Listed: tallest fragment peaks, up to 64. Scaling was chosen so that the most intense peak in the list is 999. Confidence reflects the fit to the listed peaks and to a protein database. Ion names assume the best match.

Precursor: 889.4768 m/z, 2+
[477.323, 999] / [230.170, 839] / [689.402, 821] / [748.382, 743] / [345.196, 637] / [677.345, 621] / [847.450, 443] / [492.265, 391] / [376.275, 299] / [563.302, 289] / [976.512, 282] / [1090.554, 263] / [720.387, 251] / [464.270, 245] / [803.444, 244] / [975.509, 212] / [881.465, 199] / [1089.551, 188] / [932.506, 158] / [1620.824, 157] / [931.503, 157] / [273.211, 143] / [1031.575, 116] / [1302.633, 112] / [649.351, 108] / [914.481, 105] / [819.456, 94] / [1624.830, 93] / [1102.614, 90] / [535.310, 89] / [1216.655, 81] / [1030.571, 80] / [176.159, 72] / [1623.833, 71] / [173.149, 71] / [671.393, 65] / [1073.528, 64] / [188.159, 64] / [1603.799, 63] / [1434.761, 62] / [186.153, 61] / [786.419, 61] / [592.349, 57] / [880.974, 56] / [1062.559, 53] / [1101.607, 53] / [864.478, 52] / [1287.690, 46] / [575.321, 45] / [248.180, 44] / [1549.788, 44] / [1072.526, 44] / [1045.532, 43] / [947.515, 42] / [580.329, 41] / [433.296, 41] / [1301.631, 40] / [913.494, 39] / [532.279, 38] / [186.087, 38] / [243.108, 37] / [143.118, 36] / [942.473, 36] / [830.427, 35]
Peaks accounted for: 186.09 = AN internal | 230.17 = whole tag | 243.11 = QN internal | 345.20 = b1 | 376.28 = y1 | 464.27 = a2 | 477.32 = y2 | 492.27 = b2 | 535.31 = a3 | 563.30 = b3 | 575.32 = y3-NH3 | 592.35 = y3 | 649.35 = a4 | 671.39 = y4-H2O | 677.35 = b4 | 689.40 = y4 | 720.39 = a5 | 748.38 = b5 | 786.42 = y5-NH3 | 803.44 = y5 | 819.46 = a6 | 830.43 = b6-NH3 | 847.45 = b6 | 913.49 = y6-H2O | 914.48 = y6-NH3 | 931.50 = y6 | 932.51 = y6 isotope | 947.52 = a7 | 975.51 = b7 | 1030.57 = y7 | 1072.53 = b8-NH3 | 1089.55 = b8 | 1101.61 = y8 | 1301.63 = b10
Peptide call: [TMT6plex]-DFANAVQNPDTK[TMT6plex]
Confidence: high, 99%
Runners-up: none in contention
Modified residues: a TMT 6/10/11-plex tag on the N-terminus and a TMT 6/10/11-plex tag on K12; Calculated mass: 1776.9412 Da; Mass error: -1.2 ppm; Bonds covered: 11 of 11; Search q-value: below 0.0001; Protein: Rac GTPase-activating protein 1 (tum, Q9N9Z9); Organism: Drosophila melanogaster; Observed mass: 1776.939 Da; Order not fixed by the main ion series: none

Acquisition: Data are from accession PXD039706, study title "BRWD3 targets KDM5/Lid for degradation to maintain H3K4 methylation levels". Origin (species): Drosophila melanogaster. Experimental condition: material: embryos; time: 18-24 h after egg laying; extract: anti-HA immunoprecipitation; mixed conditions: BRWD3-HA IP and Oregon-R control IP, 3 replicates each. Digested with trypsin. Peptides were fragmented with HCD and the spectra were recorded on Orbitrap Fusion.